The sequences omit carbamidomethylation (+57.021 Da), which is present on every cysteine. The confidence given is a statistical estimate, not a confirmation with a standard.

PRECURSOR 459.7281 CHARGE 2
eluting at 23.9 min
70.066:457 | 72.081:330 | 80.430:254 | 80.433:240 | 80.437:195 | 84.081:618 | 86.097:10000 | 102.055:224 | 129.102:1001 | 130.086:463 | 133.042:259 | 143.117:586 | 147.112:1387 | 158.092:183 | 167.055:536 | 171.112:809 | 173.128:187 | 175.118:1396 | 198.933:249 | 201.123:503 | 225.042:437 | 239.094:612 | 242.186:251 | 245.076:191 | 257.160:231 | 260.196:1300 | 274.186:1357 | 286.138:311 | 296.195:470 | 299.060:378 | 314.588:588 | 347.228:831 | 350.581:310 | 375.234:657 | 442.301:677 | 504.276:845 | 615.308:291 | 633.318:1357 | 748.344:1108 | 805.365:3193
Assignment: IKDEEER [45%]; LKDEEER [45%]; something else [10%]
Precursor neutral mass: 917.442 Da
Peak labels, taking the likeliest candidate:
86.097	Imm-L/I
805.365	y6
175.118	y1
84.081	Imm-K-NH3
615.308	b5
242.186	b2
102.055	Imm-E
245.076	internal DE
158.092	y1-NH3

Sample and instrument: Species sampled: Bos taurus. Cells incubated 12 h in RPMI with 20% EV-depleted FCS; EV isolated from supernatant by ultracentrifugation, trypsin-digested; nanoLC-MS/MS on Q Exactive HF with Ultimate 3000; label-free quantification in Progenesis QI, Mascot search. Conditions of this sample: strain: TBL20 (BL20 infected with Theileria annulata Hissar); material: extracellular vesicles from culture supernatant; treatment: Theileria annulata infection; time: 12 hours conditioning; medium: RPMI with 20% EV-depleted fetal calf serum; extract: ultracentrifugation EV pellet, tryptic digest. Digested with trypsin.